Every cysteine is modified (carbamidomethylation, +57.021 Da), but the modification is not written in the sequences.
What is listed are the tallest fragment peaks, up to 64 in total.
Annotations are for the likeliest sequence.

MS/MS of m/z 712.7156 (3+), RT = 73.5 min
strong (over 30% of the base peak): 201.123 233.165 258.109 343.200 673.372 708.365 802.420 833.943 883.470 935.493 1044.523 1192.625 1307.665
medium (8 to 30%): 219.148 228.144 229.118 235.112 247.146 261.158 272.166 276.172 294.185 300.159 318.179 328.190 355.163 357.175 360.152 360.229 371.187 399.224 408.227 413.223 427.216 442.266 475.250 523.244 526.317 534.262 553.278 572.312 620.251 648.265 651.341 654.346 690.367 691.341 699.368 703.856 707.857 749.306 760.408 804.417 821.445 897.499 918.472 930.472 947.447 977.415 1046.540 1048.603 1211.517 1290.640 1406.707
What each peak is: y2+ +FK at 294.185; y3+ +N at 408.227; y4+ +D at 523.244; y5+ +K at 651.341; y6+ +G at 708.365; y7+ +L at 821.445; y8+ +N at 935.493; y11+ +GSI at 1192.625; y12+ +D at 1307.665; y13+ +V at 1406.707; y13++ at 703.856; y14++ +L at 760.408; y15++ +F at 833.943; y16++ +V at 883.470; b3+ +AAD at 258.109; b4+ +I at 371.187; y6-H2O+ at 690.367; y6-NH3+ at 691.341; y7-NH3+ at 804.417; y8-NH3+ at 918.472; y12-NH3+ at 1290.640; int. SI at 201.123; int. DI at 229.118; int. FL-CO at 233.165; int. FL at 261.158; int. IVF at 360.229; int. ADIV at 399.224; int. DIVF at 475.250
Candidate peptides:
- AADIVFLVDGSINLGKDNFK	99%
Chemical formula: C97H154N24O30 | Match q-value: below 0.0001 | Order not shown by the fragments: A1-D3, G10-I12, F19-K20

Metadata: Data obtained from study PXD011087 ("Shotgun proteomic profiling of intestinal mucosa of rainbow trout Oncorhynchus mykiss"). Biological source: Oncorhynchus mykiss. Sample conditions: material: posterior intestinal mucosa; treatment: mock exposure (sterile tryptic soya broth); time: 3 days post exposure; extract: FASP tryptic digest. Enzyme: trypsin. MS/MS acquired on TripleTOF 5600.